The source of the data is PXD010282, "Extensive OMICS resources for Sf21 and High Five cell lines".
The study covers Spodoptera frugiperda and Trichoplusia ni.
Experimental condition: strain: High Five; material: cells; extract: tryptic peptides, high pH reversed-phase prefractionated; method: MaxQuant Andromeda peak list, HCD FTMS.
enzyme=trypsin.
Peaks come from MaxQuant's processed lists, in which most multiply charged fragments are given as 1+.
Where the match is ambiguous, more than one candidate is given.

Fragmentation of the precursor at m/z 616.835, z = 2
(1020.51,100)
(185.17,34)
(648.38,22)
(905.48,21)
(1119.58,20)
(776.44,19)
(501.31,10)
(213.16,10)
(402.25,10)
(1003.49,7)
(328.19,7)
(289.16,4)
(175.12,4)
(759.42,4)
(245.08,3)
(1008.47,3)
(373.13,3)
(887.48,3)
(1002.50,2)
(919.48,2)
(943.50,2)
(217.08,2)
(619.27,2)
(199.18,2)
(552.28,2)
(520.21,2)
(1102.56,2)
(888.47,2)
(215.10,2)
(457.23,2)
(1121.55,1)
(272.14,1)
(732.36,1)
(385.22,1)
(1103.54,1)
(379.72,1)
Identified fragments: 175.12 [y1], 289.16 [y2], 402.25 [y3], 501.31 [y4], 648.38 [y5], 776.44 [y6], 905.48 [y7], 1020.51 [y8], 1119.58 [y9], 213.16 [b2], 328.19 [b3], 457.23 [b4], 732.36 [b6], 272.14 [y2-NH3], 385.22 [y3-NH3], 759.42 [y6-NH3], 887.48 [y7-H2O], 888.47 [y7-NH3], 1002.50 [y8-H2O], 1003.49 [y8-NH3], 1102.56 [y9-NH3], 185.17 [a2], 215.10 [int. VD], 217.08 [int. DE-CO], 245.08 [int. DE], 373.13 [int. DEQ], 520.21 [int. DEQF]
Shortlist:
- IVDEQFVLNR (almost certain, 99%)
Modifications: none
Chemical formula: C55H89N15O17
Theoretical neutral mass: 1231.6561 Da
Matched intensity: 94%
Bond coverage: 9 of 9
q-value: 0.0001
Source protein: Very long-chain specific acyl-CoA dehydrogenase, mitochondrial (LOC113500974, A0A7E5WBC8)
Protein's organism: Trichoplusia ni
Residues whose order the peaks leave open: none